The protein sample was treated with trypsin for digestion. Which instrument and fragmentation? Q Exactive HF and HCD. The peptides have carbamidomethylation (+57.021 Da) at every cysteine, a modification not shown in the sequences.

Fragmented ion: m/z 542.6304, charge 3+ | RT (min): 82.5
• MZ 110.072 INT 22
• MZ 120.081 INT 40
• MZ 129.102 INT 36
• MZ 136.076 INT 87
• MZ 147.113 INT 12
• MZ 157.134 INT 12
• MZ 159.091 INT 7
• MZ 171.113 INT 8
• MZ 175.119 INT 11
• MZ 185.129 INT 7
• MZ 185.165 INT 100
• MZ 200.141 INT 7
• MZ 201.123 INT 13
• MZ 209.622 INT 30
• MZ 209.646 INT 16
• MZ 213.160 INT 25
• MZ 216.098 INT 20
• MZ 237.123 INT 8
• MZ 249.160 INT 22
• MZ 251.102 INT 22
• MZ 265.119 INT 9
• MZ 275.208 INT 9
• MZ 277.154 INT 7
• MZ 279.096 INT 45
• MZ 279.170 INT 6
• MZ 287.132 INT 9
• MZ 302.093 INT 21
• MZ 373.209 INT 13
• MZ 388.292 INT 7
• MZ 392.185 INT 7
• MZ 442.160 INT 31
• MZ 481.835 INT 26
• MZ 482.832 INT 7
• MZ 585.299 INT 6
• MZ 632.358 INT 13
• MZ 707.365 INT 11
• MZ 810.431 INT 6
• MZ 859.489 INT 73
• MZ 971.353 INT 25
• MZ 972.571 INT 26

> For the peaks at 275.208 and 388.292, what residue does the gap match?
The two peaks differ by 113.084; this matches leucine or isoleucine (L/I), residue mass 113.084.

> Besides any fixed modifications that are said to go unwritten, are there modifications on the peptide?
No.

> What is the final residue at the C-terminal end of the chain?
Lysine [K].

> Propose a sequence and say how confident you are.
VIYDYLGGIEDIKK (very strong)

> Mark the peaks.
129.102 -> y1-H2O, 136.076 -> imm Y, 147.113 -> y1, 171.113 -> int LG, 185.165 -> a2, 213.160 -> b2, 249.160 -> int IY-CO, 251.102 -> int YD-CO, 275.208 -> y2, 277.154 -> int IY, 279.096 -> int YD, 388.292 -> y3, 392.185 -> int IYD, 442.160 -> int YDY, 632.358 -> y5, 707.365 -> y12 2+, 859.489 -> y8, 972.571 -> y9

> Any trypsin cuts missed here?
Missed cleavage count: 1; located after K13.

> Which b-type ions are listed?
b2.

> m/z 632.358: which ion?
You are looking at y5 at m/z 632.358, which corresponds to the last 5 residues (EDIKK), charge 1+.

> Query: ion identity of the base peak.
At m/z 185.165 the ion is a2, which denotes the first 2 residues (VI), charge 1+, minus CO.